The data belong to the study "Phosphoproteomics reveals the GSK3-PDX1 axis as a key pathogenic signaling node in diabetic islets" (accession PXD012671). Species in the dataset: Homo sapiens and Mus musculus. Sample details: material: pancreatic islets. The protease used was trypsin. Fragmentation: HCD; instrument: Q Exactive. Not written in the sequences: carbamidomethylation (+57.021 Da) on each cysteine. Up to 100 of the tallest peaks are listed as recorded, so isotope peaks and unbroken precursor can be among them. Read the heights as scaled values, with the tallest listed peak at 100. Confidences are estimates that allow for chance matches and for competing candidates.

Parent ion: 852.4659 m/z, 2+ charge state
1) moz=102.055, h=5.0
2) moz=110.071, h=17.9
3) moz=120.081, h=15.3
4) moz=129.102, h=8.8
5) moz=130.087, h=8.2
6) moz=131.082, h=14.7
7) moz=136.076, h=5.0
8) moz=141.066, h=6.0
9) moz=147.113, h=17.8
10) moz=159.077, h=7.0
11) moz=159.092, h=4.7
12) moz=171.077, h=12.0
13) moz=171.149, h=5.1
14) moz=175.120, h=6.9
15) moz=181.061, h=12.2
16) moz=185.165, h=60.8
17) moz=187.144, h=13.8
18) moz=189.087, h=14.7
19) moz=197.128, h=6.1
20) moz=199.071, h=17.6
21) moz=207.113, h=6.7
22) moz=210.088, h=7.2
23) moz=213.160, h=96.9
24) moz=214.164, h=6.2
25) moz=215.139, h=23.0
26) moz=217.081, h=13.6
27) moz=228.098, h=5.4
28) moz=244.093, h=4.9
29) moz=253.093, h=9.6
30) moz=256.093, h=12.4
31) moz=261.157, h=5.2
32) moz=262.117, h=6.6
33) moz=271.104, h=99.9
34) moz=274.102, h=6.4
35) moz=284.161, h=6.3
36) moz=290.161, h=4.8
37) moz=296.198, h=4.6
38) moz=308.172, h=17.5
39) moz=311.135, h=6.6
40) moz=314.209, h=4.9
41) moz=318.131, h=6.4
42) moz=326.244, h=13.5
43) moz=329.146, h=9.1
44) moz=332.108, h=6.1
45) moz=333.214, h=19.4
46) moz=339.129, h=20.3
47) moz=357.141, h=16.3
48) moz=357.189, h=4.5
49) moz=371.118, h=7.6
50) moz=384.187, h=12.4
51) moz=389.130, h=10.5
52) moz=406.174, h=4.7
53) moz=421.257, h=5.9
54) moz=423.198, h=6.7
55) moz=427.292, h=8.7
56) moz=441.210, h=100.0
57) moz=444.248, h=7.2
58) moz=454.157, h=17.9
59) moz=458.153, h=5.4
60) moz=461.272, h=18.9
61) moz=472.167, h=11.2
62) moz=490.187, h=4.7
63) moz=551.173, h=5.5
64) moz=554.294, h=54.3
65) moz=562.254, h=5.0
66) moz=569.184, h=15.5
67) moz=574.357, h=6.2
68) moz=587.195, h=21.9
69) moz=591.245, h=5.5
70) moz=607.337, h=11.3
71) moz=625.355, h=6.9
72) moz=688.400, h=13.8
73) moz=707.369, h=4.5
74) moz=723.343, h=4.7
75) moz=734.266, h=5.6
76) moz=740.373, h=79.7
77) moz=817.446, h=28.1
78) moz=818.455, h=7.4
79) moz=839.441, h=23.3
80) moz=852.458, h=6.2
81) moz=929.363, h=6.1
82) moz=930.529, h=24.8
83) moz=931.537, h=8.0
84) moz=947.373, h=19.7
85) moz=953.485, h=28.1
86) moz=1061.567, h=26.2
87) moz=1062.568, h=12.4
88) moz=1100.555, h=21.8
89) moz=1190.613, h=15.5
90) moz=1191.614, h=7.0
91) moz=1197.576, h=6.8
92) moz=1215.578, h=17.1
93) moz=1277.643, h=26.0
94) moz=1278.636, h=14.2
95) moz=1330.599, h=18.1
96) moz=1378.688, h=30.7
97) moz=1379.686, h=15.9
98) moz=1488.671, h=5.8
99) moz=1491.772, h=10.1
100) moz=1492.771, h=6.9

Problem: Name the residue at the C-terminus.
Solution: K (lysine).

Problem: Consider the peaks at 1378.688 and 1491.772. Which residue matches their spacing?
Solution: Measured gap 113.084 versus residue mass 113.084: a match to leucine or isoleucine (L/I).

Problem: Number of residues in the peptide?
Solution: It contains 15 residues.

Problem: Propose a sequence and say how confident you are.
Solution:
  LVITSEMIENIQSVK (high, 99%)

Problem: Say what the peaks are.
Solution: 102.055: E immonium, 129.102: y1-18, 130.087: y1-17, 147.113: y1, 185.165: a2, 213.160: b2, 214.164: b2 M+1, 296.198: int(VIT-18), 314.209: int(VIT), 318.131: int(TSE), 326.244: b3, 333.214: y3, 427.292: b4, 444.248: y4-17, 461.272: y4, 574.357: y5, 625.355: b6-18, 688.400: y6, 817.446: y7, 818.455: y7 M+1, 930.529: y8, 931.537: y8 M+1, 1061.567: y9, 1062.568: y9 M+1, 1190.613: y10, 1191.614: y10 M+1, 1277.643: y11, 1278.636: y11 M+1, 1378.688: y12, 1379.686: y12 M+1, 1491.772: y13, 1492.771: y13 M+1